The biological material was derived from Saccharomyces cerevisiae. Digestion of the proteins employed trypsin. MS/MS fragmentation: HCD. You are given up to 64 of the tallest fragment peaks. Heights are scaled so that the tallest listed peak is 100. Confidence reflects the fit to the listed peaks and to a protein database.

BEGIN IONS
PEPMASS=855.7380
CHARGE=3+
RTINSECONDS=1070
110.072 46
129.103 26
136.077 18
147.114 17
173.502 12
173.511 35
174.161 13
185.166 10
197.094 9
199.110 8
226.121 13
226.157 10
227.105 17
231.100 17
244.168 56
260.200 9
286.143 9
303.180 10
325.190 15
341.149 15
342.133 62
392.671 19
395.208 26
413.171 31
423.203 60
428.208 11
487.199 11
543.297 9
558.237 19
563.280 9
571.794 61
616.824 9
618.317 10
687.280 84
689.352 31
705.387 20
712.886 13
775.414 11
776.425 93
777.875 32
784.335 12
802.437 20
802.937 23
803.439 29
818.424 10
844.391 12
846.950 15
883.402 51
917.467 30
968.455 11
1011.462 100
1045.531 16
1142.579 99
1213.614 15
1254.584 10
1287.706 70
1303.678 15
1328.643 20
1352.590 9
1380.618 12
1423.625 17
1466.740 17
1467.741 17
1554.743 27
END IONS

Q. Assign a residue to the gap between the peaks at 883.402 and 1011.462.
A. That is a gap of 128.060, so it matches glutamine (Q) (residue mass 128.059).

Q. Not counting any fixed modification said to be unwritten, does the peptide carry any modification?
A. No.

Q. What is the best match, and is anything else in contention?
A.
* AYDHAEPVQPEDAPQDIANDELK, probability 99%

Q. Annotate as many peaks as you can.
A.
110.072: imm(H)
129.103: y1-H2O
136.077: imm(Y)
147.114: y1
199.110: internal-EP-CO
226.121: internal-QP
227.105: internal-EP
260.200: y2
325.190: internal-PVQ
341.149: internal-PQD
342.133: internal-PED
392.671: b7(2+)
413.171: internal-PEDA
487.199: b4
558.237: b5
563.280: y10-NH3(2+)
571.794: y10(2+)
618.317: y5
687.280: b6
689.352: y6
777.875: y14(2+)
784.335: b7
802.437: y7
883.402: b8
917.467: y8
1011.462: b9
1045.531: y9
1142.579: y10
1213.614: y11
1328.643: y12
1352.590: b12
1423.625: b13
1554.743: y14

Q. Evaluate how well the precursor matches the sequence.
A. The expected m/z is 855.7295, making the error +9.9 ppm.